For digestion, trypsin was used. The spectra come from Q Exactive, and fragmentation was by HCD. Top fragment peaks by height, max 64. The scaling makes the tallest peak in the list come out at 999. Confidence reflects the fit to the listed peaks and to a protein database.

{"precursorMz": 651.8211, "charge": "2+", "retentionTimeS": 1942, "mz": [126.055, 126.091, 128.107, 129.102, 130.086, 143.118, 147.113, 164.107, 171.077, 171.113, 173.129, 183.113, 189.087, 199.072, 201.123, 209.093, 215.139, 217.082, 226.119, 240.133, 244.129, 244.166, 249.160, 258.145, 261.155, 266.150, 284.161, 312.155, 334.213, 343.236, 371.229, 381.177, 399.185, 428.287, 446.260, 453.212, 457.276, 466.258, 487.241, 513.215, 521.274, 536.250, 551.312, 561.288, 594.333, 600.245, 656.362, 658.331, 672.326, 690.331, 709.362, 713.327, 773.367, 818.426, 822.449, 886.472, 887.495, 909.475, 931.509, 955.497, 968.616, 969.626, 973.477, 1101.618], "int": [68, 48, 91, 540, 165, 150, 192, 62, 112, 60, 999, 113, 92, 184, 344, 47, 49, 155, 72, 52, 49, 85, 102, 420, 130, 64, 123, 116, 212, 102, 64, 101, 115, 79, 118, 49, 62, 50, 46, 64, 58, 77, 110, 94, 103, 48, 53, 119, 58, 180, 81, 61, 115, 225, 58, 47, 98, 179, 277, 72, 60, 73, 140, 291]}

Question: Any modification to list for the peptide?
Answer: Yes, report oxidation on M8.

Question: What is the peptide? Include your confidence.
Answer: ESISIDHM[+15.9949]INK (confidence 0.99)

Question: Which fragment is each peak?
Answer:
- y1, 147.113
- y2, 261.155
- y4, 521.274
- y5, 658.331
- y6, 773.367
- y8, 973.477
- y8^2, 487.241
- b2, 217.082
- y1-18, 129.102
- y1-17, 130.086
- y2-17, 244.129
- y4-64, 457.276
- y5-64, 594.333
- y6-64, 709.362
- y7-64, 822.449
- y8-64, 909.475
- b2-18, 199.072
- b3-18, 312.155
- b4-18, 399.185
- a2, 189.087

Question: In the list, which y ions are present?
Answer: y1, y2, y4, y5, y6 and y8.

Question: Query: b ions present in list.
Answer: b2.